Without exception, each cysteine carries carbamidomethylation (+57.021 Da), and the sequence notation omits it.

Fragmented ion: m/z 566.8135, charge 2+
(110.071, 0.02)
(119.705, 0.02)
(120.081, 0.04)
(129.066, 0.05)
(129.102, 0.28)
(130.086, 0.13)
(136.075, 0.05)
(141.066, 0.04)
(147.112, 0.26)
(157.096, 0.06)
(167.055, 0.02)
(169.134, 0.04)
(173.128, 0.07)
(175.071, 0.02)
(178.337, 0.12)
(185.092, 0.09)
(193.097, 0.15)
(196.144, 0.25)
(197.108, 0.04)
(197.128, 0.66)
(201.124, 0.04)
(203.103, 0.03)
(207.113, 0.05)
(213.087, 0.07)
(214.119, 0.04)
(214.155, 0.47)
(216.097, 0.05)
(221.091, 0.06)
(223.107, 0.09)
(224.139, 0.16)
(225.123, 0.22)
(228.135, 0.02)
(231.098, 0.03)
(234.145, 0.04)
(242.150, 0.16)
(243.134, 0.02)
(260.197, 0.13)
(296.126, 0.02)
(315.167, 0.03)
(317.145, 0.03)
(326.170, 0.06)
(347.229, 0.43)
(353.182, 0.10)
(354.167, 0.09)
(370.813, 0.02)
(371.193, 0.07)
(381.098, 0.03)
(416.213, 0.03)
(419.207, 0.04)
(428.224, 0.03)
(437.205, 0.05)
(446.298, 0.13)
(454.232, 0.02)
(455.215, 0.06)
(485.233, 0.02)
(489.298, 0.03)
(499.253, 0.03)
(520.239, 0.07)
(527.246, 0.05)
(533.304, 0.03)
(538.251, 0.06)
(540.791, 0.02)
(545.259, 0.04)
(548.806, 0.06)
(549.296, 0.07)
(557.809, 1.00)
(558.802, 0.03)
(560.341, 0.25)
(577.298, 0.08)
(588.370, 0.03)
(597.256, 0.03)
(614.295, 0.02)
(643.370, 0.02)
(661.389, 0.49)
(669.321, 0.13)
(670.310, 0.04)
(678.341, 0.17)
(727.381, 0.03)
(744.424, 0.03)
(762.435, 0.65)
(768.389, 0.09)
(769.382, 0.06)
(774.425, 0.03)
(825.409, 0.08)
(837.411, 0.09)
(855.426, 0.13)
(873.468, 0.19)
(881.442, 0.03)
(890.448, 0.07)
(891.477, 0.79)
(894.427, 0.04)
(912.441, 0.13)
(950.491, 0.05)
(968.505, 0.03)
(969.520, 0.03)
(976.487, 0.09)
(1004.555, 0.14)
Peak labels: 129.102 (y1-H2O) | 130.086 (y1-NH3) | 147.112 (y1) | 173.128 (SL-CO internal) | 185.092 (TT-H2O internal) | 201.124 (SL internal) | 203.103 (TT internal) | 213.087 (ET-H2O internal) | 214.119 (NV internal) | 214.155 (a2) | 216.097 (TN internal) | 224.139 (b2-H2O) | 225.123 (b2-NH3) | 231.098 (ET internal) | 242.150 (b2) | 243.134 (LE internal) | 260.197 (y2) | 315.167 (TNV internal) | 317.145 (TTN internal) | 347.229 (y3) | 353.182 (b3-H2O) | 354.167 (b3-NH3) | 371.193 (b3) | 416.213 (TTNV internal) | 446.298 (y4) | 454.232 (b4-H2O) | 455.215 (b4-NH3) | 557.809 (prec-H2O(2+)) | 560.341 (y5) | 661.389 (y6) | 669.321 (b6-H2O) | 670.310 (b6-NH3) | 744.424 (y7-H2O) | 762.435 (y7) | 768.389 (b7-H2O) | 855.426 (b8-H2O) | 873.468 (y8-H2O) | 891.477 (y8) | 968.505 (b9-H2O) | 1004.555 (y9)
Sequence: QLETTNVSLK (confidence 99%)
Formula: C48H85N13O18 | Error: -1.0 ppm | Explained intensity: 66% | Taxon: Arabidopsis thaliana | Observed mass: 1131.612 Da | Order not fixed by the main ion series: none
Probably mixed in: GYSFTTTAER, 2+, precursor 566.77. Ions: 221.091 (b2) | 577.298 (y5) | 678.341 (y6) | 825.409 (y7) | 912.441 (y8)

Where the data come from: The sample material stems from Arabidopsis thaliana. Conditions of this sample: treatment: anti-FLAG immunoprecipitation. The peptides come from proteins digested with trypsin. Mass spectrometer Orbitrap Fusion Lumos, fragmentation HCD.